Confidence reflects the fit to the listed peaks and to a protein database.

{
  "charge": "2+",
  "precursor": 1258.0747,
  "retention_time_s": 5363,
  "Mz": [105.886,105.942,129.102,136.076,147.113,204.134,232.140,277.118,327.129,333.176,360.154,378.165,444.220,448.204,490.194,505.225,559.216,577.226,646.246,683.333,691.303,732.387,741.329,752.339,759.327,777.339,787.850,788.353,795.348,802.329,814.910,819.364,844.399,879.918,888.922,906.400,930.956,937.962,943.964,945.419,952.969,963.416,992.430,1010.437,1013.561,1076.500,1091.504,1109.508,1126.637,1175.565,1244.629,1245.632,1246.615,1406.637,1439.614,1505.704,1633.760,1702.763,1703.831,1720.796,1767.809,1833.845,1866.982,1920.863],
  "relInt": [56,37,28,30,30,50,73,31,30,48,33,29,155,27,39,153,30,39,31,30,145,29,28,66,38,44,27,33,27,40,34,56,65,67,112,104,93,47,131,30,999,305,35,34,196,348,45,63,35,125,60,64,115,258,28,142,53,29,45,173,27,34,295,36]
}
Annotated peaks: y1 +K 147.113, y2 +G 204.134, y3 +E 333.176, y4 +D 448.204, y5 +G 505.225, y6 +W 691.303, y7 +Q 819.364, y8 +S 906.400, y9 +G 963.416, y10 +L 1076.500, y11 +V 1175.565, y12 +A 1246.615, y13 +C(+57.02) 1406.637, y14 +V 1505.704, y15 +Q 1633.760, y16 +S 1720.796, b8 795.348, b10 +SQ 1010.437, b11 +V 1109.508, y1-H2O 129.102, y7-NH3 802.329, b4-H2O 327.129, b5-H2O 490.194, b6-H2O 577.226, b8-H2O 777.339, b10-H2O 992.430, b11-H2O 1091.504, imm. Y 136.076
Interpretation: ADGTYSSLSQVC(+57.02)AVLGSQWGDEGK
Estimated confidence: 0.99
Competing matches: n/a
Mods: carbamidomethylation on C12; Theoretical neutral mass: 2514.1333 Da; Backbone bonds with an ion: 16 of 23; Organism: Marchantia polymorpha; Measured neutral mass: 2514.135 Da; Residues whose order the peaks leave open: A1-L8

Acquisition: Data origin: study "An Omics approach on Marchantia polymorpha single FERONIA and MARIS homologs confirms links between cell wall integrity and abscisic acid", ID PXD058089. Source organism: Marchantia polymorpha. Sample conditions: run type: fraction series; material: thallus with rhizoids; pooled conditions: Tak-1, Tak-2, Mpfer-1, Mpmri-1; extract: strong cation exchange fractionation; fraction: SCX fraction 5. Digested with trypsin. The instrument was Q Exactive Plus, and the fragmentation method was HCD.